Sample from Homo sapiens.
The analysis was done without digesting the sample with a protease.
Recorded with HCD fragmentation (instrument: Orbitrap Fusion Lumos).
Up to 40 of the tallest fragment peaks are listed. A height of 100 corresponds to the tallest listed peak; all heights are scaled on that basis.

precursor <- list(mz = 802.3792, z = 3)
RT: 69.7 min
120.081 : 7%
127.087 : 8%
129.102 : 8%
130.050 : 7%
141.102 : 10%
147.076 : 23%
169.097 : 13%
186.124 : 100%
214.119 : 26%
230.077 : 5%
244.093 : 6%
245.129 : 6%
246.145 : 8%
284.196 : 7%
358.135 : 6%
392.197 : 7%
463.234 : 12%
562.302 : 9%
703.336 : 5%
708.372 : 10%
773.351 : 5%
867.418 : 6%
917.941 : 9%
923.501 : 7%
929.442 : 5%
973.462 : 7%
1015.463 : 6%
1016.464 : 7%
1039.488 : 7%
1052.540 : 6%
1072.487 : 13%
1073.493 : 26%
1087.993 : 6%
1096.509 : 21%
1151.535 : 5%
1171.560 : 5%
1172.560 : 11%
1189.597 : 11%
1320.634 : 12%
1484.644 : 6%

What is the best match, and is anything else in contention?
1) NVNDQTNEGIMHESKPFFAVQ	very strong, 99%

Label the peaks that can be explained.
- 147.076: y1
- 246.145: y2
- 708.372: y6
- 923.501: y8
- 1052.540: y9
- 1189.597: y10
- 1320.634: y11
- 867.418: y15^2
- 917.941: y16^2
- 1039.488: y18^2
- 1096.509: y19^2
- 214.119: b2
- 130.050: y1-NH3
- 973.462: y17-NH3^2
- 1087.993: y19-NH3^2
- 186.124: a2
- 230.077: int(ND)
- 244.093: int(DQ)
- 245.129: int(PF)
- 358.135: int(NDQ)
- 392.197: int(PFF)
- 463.234: int(PFFA)
- 562.302: int(PFFAV)
- 120.081: immonium F

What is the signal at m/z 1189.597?
That peak, m/z 1189.597, is y10: the last 10 residues (HESKPFFAVQ), charge 1+.